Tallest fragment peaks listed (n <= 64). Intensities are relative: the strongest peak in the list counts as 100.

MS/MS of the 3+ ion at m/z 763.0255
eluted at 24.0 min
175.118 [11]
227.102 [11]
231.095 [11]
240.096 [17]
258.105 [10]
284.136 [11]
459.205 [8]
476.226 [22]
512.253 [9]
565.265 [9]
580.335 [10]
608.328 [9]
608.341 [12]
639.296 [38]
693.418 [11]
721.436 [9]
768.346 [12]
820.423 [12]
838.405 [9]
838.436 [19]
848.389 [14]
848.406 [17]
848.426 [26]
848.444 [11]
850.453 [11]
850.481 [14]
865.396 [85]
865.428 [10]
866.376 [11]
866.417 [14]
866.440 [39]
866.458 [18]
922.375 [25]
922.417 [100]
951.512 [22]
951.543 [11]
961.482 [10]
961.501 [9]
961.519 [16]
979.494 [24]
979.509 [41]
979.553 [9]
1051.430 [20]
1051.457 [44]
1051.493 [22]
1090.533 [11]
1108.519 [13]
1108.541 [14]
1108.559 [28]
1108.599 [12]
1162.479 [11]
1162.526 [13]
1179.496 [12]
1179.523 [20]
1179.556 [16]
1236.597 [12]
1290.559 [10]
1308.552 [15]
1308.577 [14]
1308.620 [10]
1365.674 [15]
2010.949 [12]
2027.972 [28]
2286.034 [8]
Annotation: 922.417 (y7) | 865.396 (y6) | 1051.457 (y8) | 639.296 (y4) | 979.494 (b8) | 476.226 (y3) | 951.512 (a8) | 240.096 (internal-EQ-18) | 848.406 (b7-18) | 1308.552 (y10) | 1365.674 (b11) | 1108.541 (b9) | 866.417 (b7) | 848.389 (y6-17) | 1236.597 (b10) | 1179.496 (y9) | 2010.949 (y16-18) | 768.346 (y5) | 1090.533 (b9-18) | 227.102 (internal-EP) | 284.136 (internal-PW) | 231.095 (a2) | 1162.479 (y9-17) | 175.118 (y1) | 258.105 (internal-EQ) | 1290.559 (y10-18) | 961.482 (b8-18) | 512.253 (b4) | 608.328 (internal-PRAPW) | 565.265 (b5-18) | 459.205 (y3-17)
Proposed peptide: EEPRAPWIEQEGPEYWDR, high, 99%
Modifications: none
Chemical formula: C103H143N27O33
Mass error: +9.0 ppm
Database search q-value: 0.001
Order taken from the database: E1-R4, A5-W7, W16-D17

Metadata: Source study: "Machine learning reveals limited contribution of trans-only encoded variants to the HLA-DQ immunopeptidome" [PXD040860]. Biological source: Homo sapiens. Sample details: run type: fraction series; strain: IHW09023; material: HLA-homozygous B lymphoblastoid cells; medium: RPMI with 15% fetal bovine serum and sodium pyruvate; extract: HLA-DQ-bound peptides (SPVL3 antibody affinity eluate); fraction: RP-HPLC fraction 23. The analysis was done without digesting the sample with a protease. Acquisition was done on TripleTOF 5600.